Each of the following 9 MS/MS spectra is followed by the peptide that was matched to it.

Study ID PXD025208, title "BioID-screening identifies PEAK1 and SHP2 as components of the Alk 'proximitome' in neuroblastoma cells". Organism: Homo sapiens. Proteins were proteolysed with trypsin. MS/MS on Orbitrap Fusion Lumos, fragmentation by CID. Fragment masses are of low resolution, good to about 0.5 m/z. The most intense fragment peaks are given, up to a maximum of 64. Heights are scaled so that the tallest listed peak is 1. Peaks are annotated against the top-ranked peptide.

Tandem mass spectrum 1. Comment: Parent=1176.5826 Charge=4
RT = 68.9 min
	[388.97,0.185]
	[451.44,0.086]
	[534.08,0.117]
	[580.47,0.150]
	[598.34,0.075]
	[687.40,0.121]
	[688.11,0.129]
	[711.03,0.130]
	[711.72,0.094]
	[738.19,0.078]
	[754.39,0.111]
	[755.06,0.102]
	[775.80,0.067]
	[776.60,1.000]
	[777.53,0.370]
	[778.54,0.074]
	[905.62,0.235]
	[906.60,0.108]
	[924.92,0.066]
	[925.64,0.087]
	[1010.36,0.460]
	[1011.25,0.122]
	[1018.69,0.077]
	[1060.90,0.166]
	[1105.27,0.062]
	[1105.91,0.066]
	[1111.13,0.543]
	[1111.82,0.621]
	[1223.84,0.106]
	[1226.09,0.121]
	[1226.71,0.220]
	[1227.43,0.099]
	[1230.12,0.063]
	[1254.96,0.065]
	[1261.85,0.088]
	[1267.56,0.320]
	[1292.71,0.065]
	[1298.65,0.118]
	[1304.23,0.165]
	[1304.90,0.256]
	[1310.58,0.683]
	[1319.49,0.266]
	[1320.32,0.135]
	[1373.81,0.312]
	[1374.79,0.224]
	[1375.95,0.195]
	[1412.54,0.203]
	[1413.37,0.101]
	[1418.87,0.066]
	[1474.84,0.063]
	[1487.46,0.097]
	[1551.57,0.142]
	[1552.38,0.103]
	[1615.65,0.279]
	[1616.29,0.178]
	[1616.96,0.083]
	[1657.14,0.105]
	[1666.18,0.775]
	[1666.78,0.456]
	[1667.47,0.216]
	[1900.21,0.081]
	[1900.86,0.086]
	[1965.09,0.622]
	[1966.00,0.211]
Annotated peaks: 451.44 y(1) | 580.47 y(2) | 776.60 y(4) | 388.97 y(4)²⁺ | 905.62 y(5) | 1018.69 y(6) | 1373.81 y(9) | 687.40 y(9)²⁺ | 1474.84 y(10) | 738.19 y(10)²⁺ | 1292.71 y(20)²⁺ | 534.08 b(4)²⁺ | 711.03 b(8)²⁺ | 754.39 b(9)²⁺ | 924.92 b(12)²⁺ | 1010.36 b(14)²⁺ | 1060.90 b(15)²⁺ | 1111.13 b(16)²⁺ | 1226.09 b(18)²⁺ | 1254.96 b(19)²⁺ | 1319.49 b(20)²⁺ | 1412.54 b(22)²⁺ | 1551.57 b(24)²⁺ | 1615.65 b(25)²⁺ | 1666.18 b(26)²⁺ | 1900.21 b(30)²⁺ | 1105.91 b(5)-H2O | 1657.14 b(26)-H2O²⁺ | 777.53 y(4) 13C | 906.60 y(5) 13C | 1374.79 y(9) 13C
Top hit: [TMTpro]-EVTK[TMTpro]GPAESPDEGITTTEGEGEC[Methylthio]EQTPEELEPVEK[TMTpro], probability 99%
Bond coverage: 19 of 34 | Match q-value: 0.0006 | Neutral mass: 4702.301 Da

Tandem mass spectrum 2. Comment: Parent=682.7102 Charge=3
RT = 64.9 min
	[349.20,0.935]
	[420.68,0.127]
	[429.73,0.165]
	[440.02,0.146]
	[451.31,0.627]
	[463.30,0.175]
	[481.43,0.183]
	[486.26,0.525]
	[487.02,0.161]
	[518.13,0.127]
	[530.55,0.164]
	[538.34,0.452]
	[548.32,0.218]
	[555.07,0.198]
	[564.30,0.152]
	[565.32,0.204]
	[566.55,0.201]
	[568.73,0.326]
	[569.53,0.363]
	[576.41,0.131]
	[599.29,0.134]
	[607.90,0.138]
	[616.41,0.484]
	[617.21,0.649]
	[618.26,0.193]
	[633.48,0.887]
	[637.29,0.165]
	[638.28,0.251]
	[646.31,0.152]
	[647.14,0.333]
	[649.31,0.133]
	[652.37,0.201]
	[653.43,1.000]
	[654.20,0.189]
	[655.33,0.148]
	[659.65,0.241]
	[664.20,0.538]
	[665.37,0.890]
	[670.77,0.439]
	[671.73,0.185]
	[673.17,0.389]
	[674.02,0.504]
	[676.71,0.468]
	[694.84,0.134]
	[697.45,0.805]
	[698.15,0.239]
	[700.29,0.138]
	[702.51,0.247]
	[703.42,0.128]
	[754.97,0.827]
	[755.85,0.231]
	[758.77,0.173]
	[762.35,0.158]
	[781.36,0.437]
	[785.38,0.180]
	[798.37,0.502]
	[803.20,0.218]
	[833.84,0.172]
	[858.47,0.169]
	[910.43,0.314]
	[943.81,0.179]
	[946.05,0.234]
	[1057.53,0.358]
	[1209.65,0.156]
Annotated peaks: 451.31 y(1) | 538.34 y(2) | 653.43 y(3) | 781.36 y(4) | 910.43 y(5) | 1057.53 y(6) | 673.17 y(9)²⁺ | 565.32 b(2) | 702.51 b(3) | 568.73 b(7)²⁺ | 633.48 b(8)²⁺ | 697.45 b(9)²⁺ | 754.97 b(10)²⁺ | 858.47 b(5)-H2O | 798.37 b(11)²⁺ or y(11)²⁺ | 676.71 precursor-H2O³⁺ | 703.42 b(3) 13C
Top hit: [TMTpro]-FLHSSIFEQDSK[TMTpro], probability 99%
Bond coverage: 8 of 11 | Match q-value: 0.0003 | Neutral mass: 2045.109 Da

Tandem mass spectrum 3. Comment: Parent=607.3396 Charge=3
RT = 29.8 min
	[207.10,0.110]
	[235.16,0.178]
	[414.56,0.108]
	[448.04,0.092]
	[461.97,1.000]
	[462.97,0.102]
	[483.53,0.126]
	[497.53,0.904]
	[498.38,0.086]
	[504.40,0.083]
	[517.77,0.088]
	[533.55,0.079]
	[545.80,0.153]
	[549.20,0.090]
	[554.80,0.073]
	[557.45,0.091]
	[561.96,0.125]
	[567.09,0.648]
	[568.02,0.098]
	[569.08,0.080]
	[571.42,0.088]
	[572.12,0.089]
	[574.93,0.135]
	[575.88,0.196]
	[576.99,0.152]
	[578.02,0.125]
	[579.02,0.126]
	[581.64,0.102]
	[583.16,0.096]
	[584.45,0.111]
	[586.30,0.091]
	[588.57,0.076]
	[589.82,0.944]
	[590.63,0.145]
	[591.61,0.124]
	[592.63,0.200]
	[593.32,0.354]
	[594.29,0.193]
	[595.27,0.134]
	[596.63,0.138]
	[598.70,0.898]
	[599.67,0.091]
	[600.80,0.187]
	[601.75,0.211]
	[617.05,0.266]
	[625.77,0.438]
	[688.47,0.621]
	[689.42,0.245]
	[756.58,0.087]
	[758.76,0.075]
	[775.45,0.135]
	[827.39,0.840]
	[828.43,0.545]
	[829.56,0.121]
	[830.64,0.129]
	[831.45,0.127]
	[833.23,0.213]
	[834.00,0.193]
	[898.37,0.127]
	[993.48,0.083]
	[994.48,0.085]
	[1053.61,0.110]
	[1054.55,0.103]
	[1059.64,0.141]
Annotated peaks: 593.32 y(5) | 827.39 y(7) | 414.56 y(7)²⁺ | 898.37 y(8) | 567.09 y(10)²⁺ | 504.40 b(2) | 688.47 b(4) | 461.97 b(6)²⁺ | 993.48 b(7) | 497.53 b(7)²⁺ | 545.80 b(8)²⁺ | 689.42 b(4) 13C | 828.43 y(7) 13C
Top hit: [TMTpro]-AQLAPHAPHPSHPR, probability 99%
Bond coverage: 6 of 13 | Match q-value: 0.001 | Neutral mass: 1818.997 Da

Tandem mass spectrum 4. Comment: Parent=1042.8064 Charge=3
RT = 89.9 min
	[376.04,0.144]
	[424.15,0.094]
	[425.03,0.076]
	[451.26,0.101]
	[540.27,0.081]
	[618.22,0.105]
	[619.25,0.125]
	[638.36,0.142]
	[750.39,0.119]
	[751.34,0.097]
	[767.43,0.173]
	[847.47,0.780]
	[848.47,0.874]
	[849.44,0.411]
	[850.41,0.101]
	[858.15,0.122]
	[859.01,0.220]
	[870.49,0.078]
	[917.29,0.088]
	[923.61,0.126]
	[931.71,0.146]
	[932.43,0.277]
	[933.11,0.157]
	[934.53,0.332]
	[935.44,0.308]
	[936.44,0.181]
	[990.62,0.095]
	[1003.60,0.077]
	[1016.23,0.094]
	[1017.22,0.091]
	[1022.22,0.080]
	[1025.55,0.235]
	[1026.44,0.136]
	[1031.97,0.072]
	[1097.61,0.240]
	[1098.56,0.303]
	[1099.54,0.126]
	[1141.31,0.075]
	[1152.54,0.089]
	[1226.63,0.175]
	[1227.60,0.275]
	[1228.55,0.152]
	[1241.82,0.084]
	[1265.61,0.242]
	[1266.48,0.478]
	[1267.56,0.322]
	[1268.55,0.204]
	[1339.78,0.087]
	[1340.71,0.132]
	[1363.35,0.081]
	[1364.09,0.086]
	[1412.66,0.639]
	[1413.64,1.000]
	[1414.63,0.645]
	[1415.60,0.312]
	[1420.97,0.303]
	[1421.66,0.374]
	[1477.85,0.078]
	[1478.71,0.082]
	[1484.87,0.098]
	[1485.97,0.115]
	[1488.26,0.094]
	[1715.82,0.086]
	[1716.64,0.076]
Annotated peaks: 540.27 y(4) | 750.39 y(6) | 847.47 y(7) | 934.53 y(8) | 1097.61 y(9) | 1226.63 y(10) | 1339.78 y(11) | 858.15 y(14)²⁺ | 931.71 y(15)²⁺ | 638.36 b(3) | 767.43 b(4) | 1003.60 b(6) | 1265.61 b(8) | 1412.66 b(9)
Top hit: [TMTpro]-YGLEC[Methylthio]SFDFPC[Methylthio]ELEYSPPLHDLR, probability 99%
Bond coverage: 12 of 22 | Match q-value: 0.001 | Neutral mass: 3125.397 Da

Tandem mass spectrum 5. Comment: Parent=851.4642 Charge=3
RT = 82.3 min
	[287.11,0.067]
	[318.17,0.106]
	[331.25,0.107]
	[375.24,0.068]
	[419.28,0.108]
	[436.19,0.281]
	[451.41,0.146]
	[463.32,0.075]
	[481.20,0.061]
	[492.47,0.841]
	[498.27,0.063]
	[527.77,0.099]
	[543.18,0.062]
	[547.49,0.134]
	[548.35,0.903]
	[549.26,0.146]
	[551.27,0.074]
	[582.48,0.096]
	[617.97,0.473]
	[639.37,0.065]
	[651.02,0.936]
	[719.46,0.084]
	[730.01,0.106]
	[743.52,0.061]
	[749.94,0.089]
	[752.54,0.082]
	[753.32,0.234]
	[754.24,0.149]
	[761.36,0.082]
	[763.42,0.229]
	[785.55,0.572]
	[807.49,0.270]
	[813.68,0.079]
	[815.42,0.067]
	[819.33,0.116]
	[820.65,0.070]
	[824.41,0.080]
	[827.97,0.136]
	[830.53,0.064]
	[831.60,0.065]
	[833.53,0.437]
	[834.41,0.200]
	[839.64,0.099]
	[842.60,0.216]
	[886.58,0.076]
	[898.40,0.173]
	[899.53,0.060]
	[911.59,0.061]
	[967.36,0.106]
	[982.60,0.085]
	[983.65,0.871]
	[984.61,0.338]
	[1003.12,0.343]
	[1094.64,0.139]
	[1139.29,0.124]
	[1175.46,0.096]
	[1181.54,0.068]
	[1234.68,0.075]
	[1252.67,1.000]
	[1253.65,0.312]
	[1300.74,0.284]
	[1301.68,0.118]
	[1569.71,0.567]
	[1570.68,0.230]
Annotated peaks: 451.41 y(1) | 548.35 y(2) | 886.58 y(5) | 983.65 y(6) | 492.47 y(6)²⁺ | 527.77 y(7)²⁺ | 1300.74 y(9) | 651.02 y(9)²⁺ | 730.01 y(11)²⁺ | 827.97 y(13)²⁺ | 898.40 b(5) | 498.27 b(6)²⁺ | 1094.64 b(7) | 1181.54 b(8) | 1252.67 b(9) | 749.94 b(11)²⁺ | 1569.71 b(12) | 785.55 b(12)²⁺ | 1003.12 b(16)²⁺ | 551.27 b(2)-H2O | 1234.68 b(9)-H2O | 617.97 b(9)-H2O²⁺ | 549.26 y(2) 13C | 899.53 b(5) 13C | 984.61 y(6) 13C | 1253.65 b(9) 13C | 1301.68 y(9) 13C | 1570.68 b(12) 13C
Top hit: [TMTpro]-TYITDPVSAPC[Methylthio]APPLQPK[TMTpro], probability 99%
Bond coverage: 10 of 17 | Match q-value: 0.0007 | Neutral mass: 2551.371 Da

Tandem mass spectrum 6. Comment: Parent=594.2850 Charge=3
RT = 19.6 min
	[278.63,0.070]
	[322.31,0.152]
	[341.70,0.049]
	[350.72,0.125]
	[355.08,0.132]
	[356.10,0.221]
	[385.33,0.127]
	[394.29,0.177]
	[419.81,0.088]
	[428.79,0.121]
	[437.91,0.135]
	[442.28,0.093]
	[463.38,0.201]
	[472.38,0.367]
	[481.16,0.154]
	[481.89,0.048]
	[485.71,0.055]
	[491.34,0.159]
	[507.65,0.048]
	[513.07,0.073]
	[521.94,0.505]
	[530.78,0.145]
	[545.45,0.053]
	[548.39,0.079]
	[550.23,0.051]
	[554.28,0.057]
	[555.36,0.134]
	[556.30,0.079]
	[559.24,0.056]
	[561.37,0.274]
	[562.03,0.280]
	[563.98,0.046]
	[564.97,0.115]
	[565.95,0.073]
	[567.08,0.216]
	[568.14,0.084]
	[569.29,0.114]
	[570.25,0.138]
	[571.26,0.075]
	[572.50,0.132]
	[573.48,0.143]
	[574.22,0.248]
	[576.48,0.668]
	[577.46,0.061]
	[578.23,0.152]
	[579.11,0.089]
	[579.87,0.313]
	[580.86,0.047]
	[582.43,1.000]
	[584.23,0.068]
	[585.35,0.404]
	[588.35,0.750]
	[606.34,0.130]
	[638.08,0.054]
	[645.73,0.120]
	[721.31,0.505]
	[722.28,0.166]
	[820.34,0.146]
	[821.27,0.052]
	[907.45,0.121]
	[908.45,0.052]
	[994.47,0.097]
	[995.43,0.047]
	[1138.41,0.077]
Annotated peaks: 491.34 y(5) | 606.34 y(6) | 721.31 y(7) | 820.34 y(8) | 907.45 y(9) | 994.47 y(10) | 1138.41 y(12) | 570.25 y(12)²⁺ | 442.28 b(1) | 278.63 b(2)²⁺ | 322.31 b(3)²⁺ | 350.72 b(4)²⁺ | 394.29 b(5)²⁺ | 437.91 b(6)²⁺ | 481.16 b(7)²⁺ | 530.78 b(8)²⁺ | 645.73 b(10)²⁺ | 472.38 b(7)-H2O²⁺ | 521.94 b(8)-H2O²⁺ | 722.28 y(7) 13C | 821.27 y(8) 13C | 908.45 y(9) 13C | 995.43 y(10) 13C
Top hit: [TMTpro]-HNSGSSSVDDGSATR, probability 99%
Bond coverage: 10 of 14 | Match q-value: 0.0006 | Neutral mass: 1779.833 Da

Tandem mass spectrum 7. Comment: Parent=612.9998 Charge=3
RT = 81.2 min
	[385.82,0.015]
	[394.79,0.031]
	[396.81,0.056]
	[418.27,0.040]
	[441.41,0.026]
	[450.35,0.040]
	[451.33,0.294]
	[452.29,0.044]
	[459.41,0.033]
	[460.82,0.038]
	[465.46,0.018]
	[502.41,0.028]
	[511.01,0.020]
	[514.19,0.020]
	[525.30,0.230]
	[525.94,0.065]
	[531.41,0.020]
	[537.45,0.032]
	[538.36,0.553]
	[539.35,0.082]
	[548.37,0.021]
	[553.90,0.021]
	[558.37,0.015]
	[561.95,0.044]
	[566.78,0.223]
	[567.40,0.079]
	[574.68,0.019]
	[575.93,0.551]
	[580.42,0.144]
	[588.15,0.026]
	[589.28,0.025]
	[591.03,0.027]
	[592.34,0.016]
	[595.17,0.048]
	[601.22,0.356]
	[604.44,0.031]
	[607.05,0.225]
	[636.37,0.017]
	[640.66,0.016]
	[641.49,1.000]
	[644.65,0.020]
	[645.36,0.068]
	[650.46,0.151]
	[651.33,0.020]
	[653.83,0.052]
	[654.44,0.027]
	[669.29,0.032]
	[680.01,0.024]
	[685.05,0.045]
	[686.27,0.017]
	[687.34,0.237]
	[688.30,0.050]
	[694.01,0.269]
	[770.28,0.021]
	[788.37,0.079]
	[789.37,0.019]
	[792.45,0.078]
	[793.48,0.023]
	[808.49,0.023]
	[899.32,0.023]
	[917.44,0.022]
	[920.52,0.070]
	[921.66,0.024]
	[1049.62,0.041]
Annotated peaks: 451.33 y(1) | 538.36 y(2) | 687.34 y(3) | 788.37 y(4) | 917.44 y(5) | 653.83 y(9)²⁺ | 418.27 b(1) | 645.36 b(4) | 792.45 b(5) | 396.81 b(5)²⁺ | 920.52 b(6) | 460.82 b(6)²⁺ | 1049.62 b(7) | 525.30 b(7)²⁺ | 575.93 b(8)²⁺ | 650.46 b(9)²⁺ | 694.01 b(10)²⁺ | 669.29 y(3)-H2O | 566.78 b(8)-H2O²⁺ | 641.49 b(9)-H2O²⁺ | 607.05 precursor-H2O³⁺ | 452.29 y(1) 13C | 539.35 y(2) 13C | 688.30 y(3) 13C | 789.37 y(4) 13C | 793.48 b(5) 13C | 921.66 b(6) 13C
Top hit: [TMTpro]-LLGGFQETC[Methylthio]SK[TMTpro], probability 99%
Bond coverage: 9 of 10 | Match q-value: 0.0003 | Neutral mass: 1835.978 Da

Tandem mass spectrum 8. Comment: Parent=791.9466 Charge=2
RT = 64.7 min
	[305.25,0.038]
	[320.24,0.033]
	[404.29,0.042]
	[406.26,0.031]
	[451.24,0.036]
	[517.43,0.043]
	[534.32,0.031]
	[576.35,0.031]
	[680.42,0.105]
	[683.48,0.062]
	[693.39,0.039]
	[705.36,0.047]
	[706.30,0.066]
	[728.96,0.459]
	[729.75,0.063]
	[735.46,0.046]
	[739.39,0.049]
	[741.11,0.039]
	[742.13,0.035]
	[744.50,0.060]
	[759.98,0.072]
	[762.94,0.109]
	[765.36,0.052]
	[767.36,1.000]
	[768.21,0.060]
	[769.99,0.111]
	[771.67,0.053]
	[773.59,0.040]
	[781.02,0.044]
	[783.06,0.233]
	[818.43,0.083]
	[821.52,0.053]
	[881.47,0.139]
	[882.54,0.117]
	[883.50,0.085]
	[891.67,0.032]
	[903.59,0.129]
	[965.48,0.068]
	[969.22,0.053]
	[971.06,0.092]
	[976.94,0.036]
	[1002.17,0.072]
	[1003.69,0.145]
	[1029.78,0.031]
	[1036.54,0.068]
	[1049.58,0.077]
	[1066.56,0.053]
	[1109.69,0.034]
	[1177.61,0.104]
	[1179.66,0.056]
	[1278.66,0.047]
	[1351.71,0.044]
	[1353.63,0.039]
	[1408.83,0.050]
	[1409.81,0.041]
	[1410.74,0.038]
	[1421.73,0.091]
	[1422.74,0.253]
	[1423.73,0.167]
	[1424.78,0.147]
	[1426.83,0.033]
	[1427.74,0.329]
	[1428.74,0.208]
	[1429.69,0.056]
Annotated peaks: 765.36 y(7) | 1049.58 y(10) | 1177.61 y(11) | 406.26 b(1) | 534.32 b(2) | 705.36 b(4) | 818.43 b(5) | 965.48 b(6) | 1036.54 b(7) | 1408.83 b(11) | 1278.66 b(10)-NH3 | 1109.69 a(8) | 783.06 precursor-H2O²⁺ | 1409.81 b(11) 13C
Top hit: [TMTpro]-TQGNIFATSALR, probability 90%
Bond coverage: 7 of 11 | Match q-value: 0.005 | Neutral mass: 1581.879 Da

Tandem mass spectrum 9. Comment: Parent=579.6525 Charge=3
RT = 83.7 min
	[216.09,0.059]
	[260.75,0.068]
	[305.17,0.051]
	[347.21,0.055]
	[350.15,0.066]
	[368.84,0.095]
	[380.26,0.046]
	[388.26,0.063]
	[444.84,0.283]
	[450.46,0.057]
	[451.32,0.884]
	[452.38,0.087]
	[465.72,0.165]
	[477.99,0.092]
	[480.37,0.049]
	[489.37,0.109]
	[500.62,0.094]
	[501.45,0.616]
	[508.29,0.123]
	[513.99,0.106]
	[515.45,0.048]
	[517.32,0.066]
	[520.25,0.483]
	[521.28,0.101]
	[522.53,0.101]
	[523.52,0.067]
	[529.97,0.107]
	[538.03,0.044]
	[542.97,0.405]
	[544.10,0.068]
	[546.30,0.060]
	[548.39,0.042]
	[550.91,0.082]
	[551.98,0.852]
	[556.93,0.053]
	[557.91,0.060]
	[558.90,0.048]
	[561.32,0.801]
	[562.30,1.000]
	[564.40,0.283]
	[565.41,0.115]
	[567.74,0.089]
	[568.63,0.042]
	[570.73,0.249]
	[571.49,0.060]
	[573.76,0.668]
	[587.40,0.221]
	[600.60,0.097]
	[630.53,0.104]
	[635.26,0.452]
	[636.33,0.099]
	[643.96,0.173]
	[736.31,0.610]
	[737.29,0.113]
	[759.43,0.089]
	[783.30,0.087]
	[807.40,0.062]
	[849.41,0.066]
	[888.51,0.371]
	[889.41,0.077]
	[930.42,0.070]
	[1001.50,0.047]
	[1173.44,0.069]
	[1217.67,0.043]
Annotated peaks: 520.25 y(4) | 260.75 y(4)²⁺ | 635.26 y(5) | 736.31 y(6) | 368.84 y(6)²⁺ | 849.41 y(7) | 517.32 b(2) | 630.53 b(3) | 759.43 b(4) | 888.51 b(5) | 444.84 b(5)²⁺ | 1001.50 b(6) | 501.45 b(6)²⁺ | 551.98 b(7)²⁺ | 1217.67 b(8) | 305.17 y(2)-NH3 | 542.97 b(7)-H2O²⁺ | 600.60 b(8)-H2O²⁺ | 489.37 a(2) | 573.76 precursor-H2O³⁺ | 521.28 y(4) 13C | 636.33 y(5) 13C | 737.29 y(6) 13C | 889.41 b(5) 13C
Top hit: [TMTpro]-VLLEELTDPTM[Oxidation]R, probability 99%
Bond coverage: 7 of 11 | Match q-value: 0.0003 | Neutral mass: 1735.936 Da